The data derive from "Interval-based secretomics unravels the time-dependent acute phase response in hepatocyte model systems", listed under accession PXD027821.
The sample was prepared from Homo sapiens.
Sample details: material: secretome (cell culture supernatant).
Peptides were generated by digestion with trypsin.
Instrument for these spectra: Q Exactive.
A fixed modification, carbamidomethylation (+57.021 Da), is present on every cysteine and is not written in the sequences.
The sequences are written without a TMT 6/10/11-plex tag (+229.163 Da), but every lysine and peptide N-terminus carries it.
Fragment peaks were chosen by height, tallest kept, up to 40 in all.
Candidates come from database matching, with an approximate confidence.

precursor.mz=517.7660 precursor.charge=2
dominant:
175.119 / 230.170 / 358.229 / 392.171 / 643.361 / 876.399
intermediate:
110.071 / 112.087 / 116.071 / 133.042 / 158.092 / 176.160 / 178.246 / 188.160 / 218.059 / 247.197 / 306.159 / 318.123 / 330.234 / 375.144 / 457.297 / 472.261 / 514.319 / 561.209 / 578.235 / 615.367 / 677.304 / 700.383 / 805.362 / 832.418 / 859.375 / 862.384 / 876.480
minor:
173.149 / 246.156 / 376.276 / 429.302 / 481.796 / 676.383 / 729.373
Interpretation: QVGEGCR (confident, 99%)
Mods: only the fixed ones | Calculated mass: 1033.5178 Da | Intensity explained: 69% | Protein's organism: Homo sapiens
Fragment assignments: 112.087 imm. R-NH3; 133.042 imm. C(cam); 158.092 y1-NH3; 175.119 y1; 218.059 int GC; 230.170 cleaved tag; 318.123 y2-NH3; 330.234 a1; 358.229 b1; 375.144 y3-NH3; 392.171 y3; 429.302 a2; 457.297 b2; 514.319 b3; 561.209 y5-NH3; 578.235 y5; 615.367 a4; 643.361 b4; 677.304 y6; 700.383 b5